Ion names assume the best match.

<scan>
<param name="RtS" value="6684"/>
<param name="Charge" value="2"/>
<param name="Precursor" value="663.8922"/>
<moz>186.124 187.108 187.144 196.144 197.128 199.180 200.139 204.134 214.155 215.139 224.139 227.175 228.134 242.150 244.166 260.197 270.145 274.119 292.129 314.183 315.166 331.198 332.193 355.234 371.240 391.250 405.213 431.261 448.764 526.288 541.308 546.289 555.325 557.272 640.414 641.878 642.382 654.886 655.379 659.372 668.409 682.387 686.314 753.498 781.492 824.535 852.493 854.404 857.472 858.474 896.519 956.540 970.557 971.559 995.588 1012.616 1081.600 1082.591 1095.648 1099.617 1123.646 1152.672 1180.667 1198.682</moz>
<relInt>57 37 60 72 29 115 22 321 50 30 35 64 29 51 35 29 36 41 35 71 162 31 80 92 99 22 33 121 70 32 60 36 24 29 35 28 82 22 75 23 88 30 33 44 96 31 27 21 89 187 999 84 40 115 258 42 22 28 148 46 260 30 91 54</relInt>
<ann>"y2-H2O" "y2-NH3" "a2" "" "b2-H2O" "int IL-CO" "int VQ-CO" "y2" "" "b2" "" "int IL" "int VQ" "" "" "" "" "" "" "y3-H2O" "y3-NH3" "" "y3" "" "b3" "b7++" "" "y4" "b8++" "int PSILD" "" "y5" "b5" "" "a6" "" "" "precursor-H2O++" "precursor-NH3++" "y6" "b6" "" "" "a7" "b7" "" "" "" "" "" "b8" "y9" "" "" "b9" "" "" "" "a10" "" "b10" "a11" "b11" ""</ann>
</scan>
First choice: TLRPSILDVQGK
Estimated probability: 99%
Molecular formula: C58H103N17O18 | Theoretical neutral mass: 1325.7667 Da | Mass error: +2.4 ppm | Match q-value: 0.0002 | Species: Chlorobaculum tepidum | Cleavage: one end was not made by the enzyme | Order not shown by the fragments: T1-L2, P4-S5

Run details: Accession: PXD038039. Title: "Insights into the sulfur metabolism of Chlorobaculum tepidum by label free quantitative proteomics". The sample was taken from Chlorobaculum tepidum TLS. Sample conditions: material: whole cell lysate; time: 20 hours post incubation. The sample was digested using trypsin. Which fragmentation method? HCD.